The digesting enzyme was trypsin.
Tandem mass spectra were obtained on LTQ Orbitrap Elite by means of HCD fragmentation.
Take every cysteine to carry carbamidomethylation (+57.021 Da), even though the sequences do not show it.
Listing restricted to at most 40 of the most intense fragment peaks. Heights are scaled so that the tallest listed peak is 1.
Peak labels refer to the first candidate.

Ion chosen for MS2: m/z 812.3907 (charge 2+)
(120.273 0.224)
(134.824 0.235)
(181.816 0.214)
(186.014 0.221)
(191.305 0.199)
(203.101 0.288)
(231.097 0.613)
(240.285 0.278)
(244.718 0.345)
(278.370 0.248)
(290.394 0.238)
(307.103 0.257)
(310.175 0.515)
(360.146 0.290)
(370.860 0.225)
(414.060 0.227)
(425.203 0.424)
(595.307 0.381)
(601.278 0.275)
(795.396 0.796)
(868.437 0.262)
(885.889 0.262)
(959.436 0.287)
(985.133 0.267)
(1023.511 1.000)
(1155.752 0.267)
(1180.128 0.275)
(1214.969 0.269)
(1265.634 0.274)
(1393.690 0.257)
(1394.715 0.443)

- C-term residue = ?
  Lysine, K.

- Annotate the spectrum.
  1023.511 = y8; 795.396 = y7; 231.097 = b2; 310.175 = y2; 425.203 = y3; 595.307 = y5; 360.146 = b3; 203.101 = a2; 601.278 = b5; 1393.690 = y11

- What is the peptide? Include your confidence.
  TEEQLK[Succinyl]EAGIDYK
Estimated probability: 0.99

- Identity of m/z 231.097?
  m/z 231.097 is assigned as b2, that is, the first 2 residues (TE), charge 1+.

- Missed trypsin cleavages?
  Zero.

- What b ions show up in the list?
  b2, b3 and b5.